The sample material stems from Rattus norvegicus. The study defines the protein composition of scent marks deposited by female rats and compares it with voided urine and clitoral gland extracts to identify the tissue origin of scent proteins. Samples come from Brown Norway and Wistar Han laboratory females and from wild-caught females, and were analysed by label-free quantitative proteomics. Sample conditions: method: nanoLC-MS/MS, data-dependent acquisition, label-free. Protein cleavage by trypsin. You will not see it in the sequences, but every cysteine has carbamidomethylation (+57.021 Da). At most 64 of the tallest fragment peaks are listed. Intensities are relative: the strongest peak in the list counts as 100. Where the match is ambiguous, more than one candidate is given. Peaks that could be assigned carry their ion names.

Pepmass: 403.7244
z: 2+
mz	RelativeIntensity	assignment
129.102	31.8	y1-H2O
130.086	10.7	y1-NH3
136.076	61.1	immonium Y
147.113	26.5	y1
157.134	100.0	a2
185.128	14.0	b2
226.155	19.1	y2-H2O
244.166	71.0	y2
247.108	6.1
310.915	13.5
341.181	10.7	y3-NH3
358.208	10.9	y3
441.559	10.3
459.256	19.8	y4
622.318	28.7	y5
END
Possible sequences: {"ALYTNPK": "99%"}
Intensity explained: 93%
Cleavages seen: 5 of 6
Protein match: Retinoid-inducible serine carboxypeptidase (Scpep1, Q920A6)
Residues: 401-407
Neutral mass: 805.434 Da